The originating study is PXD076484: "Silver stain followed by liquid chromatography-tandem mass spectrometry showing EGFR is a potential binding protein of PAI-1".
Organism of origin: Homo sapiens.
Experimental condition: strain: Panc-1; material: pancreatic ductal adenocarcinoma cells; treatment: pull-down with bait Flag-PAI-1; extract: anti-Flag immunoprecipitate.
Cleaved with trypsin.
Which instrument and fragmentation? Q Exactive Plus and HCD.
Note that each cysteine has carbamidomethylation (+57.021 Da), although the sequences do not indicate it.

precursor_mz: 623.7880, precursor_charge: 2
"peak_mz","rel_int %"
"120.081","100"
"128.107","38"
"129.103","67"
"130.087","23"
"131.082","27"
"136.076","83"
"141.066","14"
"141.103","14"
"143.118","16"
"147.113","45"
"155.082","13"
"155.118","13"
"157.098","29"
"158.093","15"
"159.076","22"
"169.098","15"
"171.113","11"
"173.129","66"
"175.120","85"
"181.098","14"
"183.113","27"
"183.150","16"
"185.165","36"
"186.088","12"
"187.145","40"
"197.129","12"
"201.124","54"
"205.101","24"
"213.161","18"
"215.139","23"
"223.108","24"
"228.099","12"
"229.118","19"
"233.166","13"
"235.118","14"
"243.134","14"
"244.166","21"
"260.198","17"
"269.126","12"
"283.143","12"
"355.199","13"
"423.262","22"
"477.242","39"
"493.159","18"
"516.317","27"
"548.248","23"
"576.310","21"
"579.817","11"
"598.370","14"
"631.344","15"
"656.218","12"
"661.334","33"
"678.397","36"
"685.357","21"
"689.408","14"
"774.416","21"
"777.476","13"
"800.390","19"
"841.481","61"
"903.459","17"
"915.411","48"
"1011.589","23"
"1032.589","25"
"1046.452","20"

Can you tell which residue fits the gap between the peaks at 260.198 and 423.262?
The distance between the peaks is 163.064, which fits the residue mass of tyrosine (Y), 163.063.

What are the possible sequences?
VTMN(deam)DFDYLK
Match confidence: 0.99

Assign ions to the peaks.
120.081 imm. F; 129.103 y1-H2O; 130.087 y1-NH3; 136.076 imm. Y; 147.113 y1; 173.129 a2; 183.113 b2-H2O; 201.124 b2; 260.198 y2; 423.262 y3; 493.159 internal-N(deam)DFD; 685.357 y5; 800.390 y6; 915.411 y7; 1046.452 y8

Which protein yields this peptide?
RAC-beta serine/threonine-protein kinase (AKT2, P31751), residues 147 to 156.